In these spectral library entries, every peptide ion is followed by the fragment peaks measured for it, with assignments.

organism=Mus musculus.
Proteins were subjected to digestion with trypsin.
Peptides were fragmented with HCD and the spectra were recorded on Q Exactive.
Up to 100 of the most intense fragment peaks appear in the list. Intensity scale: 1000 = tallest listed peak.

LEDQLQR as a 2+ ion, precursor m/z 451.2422
69.071:15
70.066:134
72.081:196
74.061:77
84.045:57 [immonium E-H2O]
84.081:88
86.097:1000 [immonium L/I]
90.055:11
92.330:12
101.071:55 [immonium Q]
102.055:60 [immonium E]
104.053:12
110.072:107
115.087:11
120.081:110
129.103:79
130.086:40
133.043:37
136.076:83
142.123:12
147.076:40
147.113:79
152.006:11
155.081:23
155.118:16
157.134:91
158.093:17 [y_1-NH3+]
159.077:11
169.098:11
173.092:38
175.119:124 [y_1+]
177.103:13
185.129:65
185.165:15
187.072:15
187.144:35
197.129:16
199.181:16
203.103:43
207.113:37
215.085:14
215.139:181 [a_2+]
221.129:122
226.117:12
231.097:21
232.112:156
234.143:19
243.133:55 [b_2+]
252.099:11
260.106:39
267.115:17
286.151:15 [y_2-NH3+]
289.161:16
303.178:19 [y_2+]
331.144:20
416.261:13 [y_3+]
441.177:11
488.231:12
499.300:45
515.316:21
544.320:71 [y_4+]
544.879:10
560.293:13
570.336:14
592.326:11
602.328:15
626.315:13
641.367:113
659.347:172 [y_5+]
667.316:13
689.355:15
717.352:41
788.389:72 [y_6+]
Probability: 0.99

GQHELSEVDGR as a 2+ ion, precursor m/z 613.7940
86.097:510 [immonium L/I]
92.329:82
105.066:352
110.071:634 [immonium H]
129.102:106
131.081:96
147.112:102
151.560:82
175.119:398 [y_1+]
228.135:99
232.140:818 [y_2+]
237.974:87
239.114:81 [internal HE-CO]
248.070:1000
267.110:150 [internal HE]
270.145:187
305.134:294 [b_3-H2O+]
327.032:78
361.154:419
381.212:88
424.193:82 [a_4+]
429.844:86
452.188:199 [b_4+]
521.250:754 [y_9++]
534.264:172
591.787:143
596.281:319
621.291:431
662.306:143 [y_6+]
735.337:589
736.332:95
775.399:654 [y_7+]
856.036:117
866.380:764
873.624:106
904.434:518 [y_8+]
979.447:345
1212.969:98
Probability: 0.99

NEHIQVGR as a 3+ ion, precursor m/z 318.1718
69.071:54
70.030:46
70.066:277
72.082:514 [immonium V]
74.061:19
83.061:19
84.045:445 [immonium E-H2O]
84.082:481
86.097:1000 [immonium L/I]
87.051:15
87.056:222 [a_1+]
88.040:131
100.051:21
101.072:120 [immonium Q]
102.056:44 [immonium E]
110.072:736 [immonium H]
112.088:83 [immonium R-NH3]
115.087:49
116.071:41
120.082:124
129.067:22
129.103:290
130.087:185
133.043:16
136.076:58
143.118:105
147.113:215
157.109:20 [y_1-H2O+]
158.093:96 [y_1-NH3+]
166.062:16
167.093:20
169.134:15
175.120:245 [y_1+]
183.113:174
185.165:47
195.088:75
197.129:20
204.107:41
211.109:22
215.115:114 [y_2-NH3+]
221.104:54
223.157:41 [internal HI-CO]
227.643:49
228.182:36
232.141:730 [y_2+]
233.644:88
238.123:16
244.166:19
249.098:141 [internal EH-H2O]
251.149:20 [internal HI]
252.109:56
256.153:39
256.177:64
267.111:74 [internal EH]
275.210:18
277.095:39
290.162:15
299.219:77
300.646:42
302.086:48
303.696:72
304.105:58
308.170:15
322.115:175
327.214:243
329.089:50
331.209:332 [y_3+]
338.186:21
341.195:18
346.116:17
346.204:175
347.099:135
355.209:59 [y_6++]
363.144:18 [b_3-H2O+]
364.124:38 [b_3-NH3+]
381.153:20 [b_3+]
390.177:15
391.719:20
402.248:53
411.753:17
412.307:36
418.174:20
419.198:15
425.223:17
435.200:122
438.725:22
440.299:23
441.257:17 [y_4-H2O+]
442.242:230 [y_4-NH3+]
452.227:42
454.280:15
459.269:116 [y_4+]
466.279:55
469.328:47
477.209:19 [b_4-NH3+]
497.321:182
511.299:21
546.236:21
563.263:21
572.351:104 [y_5+]
Probability: 0.99